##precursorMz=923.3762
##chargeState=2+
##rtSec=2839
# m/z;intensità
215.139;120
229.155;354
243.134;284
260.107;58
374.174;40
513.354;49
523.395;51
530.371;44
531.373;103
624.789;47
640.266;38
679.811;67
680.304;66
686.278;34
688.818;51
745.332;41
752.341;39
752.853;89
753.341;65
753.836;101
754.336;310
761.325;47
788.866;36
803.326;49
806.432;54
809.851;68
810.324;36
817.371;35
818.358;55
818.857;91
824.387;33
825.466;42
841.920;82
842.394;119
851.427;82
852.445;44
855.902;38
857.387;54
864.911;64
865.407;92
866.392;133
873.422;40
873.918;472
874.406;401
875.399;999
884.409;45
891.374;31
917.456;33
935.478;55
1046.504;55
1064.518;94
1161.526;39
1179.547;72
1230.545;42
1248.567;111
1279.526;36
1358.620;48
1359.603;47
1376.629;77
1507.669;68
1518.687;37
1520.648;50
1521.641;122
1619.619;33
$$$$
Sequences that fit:
1) LEM(ox)QS(ph)DEEC(cam)DRKPL: 99%
PTMs: oxidation on M3, phosphorylation on S5 and carbamidomethylation on C9
Molecular formula: C70H117N20O32PS2
Calculated monoisotopic mass: 1844.7322 Da
Precursor mass error: +3.1 ppm
Backbone bonds with an ion: 6 of 13
Protein: Zinc finger protein Helios (IKZF2, Q9UKS7)
Location: 52-65
Termini: one end was not made by the enzyme
Annotated peaks:
a2 215.139
y2 229.155
b2 243.134
y4 513.354
y11-H3PO4²⁺ 679.811
prec-CH4SO²⁺ 891.374
y7 917.456
y8 1046.504
y9 1161.526
y10-H3PO4 1230.545
y11-H3PO4 1358.620

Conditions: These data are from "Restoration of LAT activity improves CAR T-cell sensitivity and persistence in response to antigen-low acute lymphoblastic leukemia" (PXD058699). Sampled organism(s): Homo sapiens. SDS/TCEP lysis, SP3 digestion with Lys-C/trypsin, TiO2 then Fe-NTA phosphopeptide enrichment, high-pH C18 fractionation into 12 concatenated fractions; SILAC (light/medium/heavy) analysed on Q Exactive HF-X. Conditions of this sample: strain: Jurkat (CD22BBz CAR clone) co-incubated with NALM6; material: cells; time: 15 min co-incubation; extract: phosphopeptides (TiO2 and Fe-NTA enrichment); fraction: high pH fraction 6. Protein cleavage by trypsin. MS/MS on Q Exactive HF-X, fragmentation by HCD.